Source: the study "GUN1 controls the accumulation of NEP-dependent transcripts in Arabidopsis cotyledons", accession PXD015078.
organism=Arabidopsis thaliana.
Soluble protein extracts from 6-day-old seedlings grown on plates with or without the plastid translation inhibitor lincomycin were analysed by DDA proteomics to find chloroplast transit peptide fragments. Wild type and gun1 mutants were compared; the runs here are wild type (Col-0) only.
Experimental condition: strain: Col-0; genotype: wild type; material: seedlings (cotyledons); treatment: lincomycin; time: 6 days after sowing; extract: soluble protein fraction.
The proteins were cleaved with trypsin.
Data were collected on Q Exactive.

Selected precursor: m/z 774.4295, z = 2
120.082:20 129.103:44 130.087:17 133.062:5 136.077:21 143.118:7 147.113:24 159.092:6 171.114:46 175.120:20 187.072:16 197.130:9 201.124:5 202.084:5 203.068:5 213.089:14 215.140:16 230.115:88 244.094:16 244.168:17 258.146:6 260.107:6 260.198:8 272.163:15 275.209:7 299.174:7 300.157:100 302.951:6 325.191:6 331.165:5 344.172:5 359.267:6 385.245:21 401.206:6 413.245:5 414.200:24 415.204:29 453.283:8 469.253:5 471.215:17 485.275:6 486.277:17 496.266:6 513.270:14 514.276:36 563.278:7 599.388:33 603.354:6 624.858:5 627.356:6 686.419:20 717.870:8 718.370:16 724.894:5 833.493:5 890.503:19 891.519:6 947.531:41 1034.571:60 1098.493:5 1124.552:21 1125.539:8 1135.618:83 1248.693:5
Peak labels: 147.113 y1, 275.209 y2, 599.388 y5, 686.419 y6, 833.493 y7, 890.503 y8, 947.531 y9, 1034.571 y10, 1135.618 y11, 1248.693 y12, 624.858 y12^2, 717.870 y14^2, 171.114 b2, 300.157 b3, 413.245 b4, 129.103 y1-18, 130.087 y1-17, 143.118 a2, 272.163 a3, 385.245 a4, 187.072 internal GE, 197.130 internal IT-18, 202.084 internal SGG, 215.140 internal IT, 325.191 internal PNL, 401.206 internal GEIT, 453.283 internal PNLK, 120.082 imm(F)
Putative peptide: IGEITSGGFSPNLKK
Certainty: 0.99
Calculated monoisotopic mass: 1546.8355 Da; Error: +5.8 ppm; Intensity explained: 58%; Bond coverage: 12 of 14; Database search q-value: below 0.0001; Neutral mass: 1546.844 Da; Residues whose order the peaks leave open: P11-L13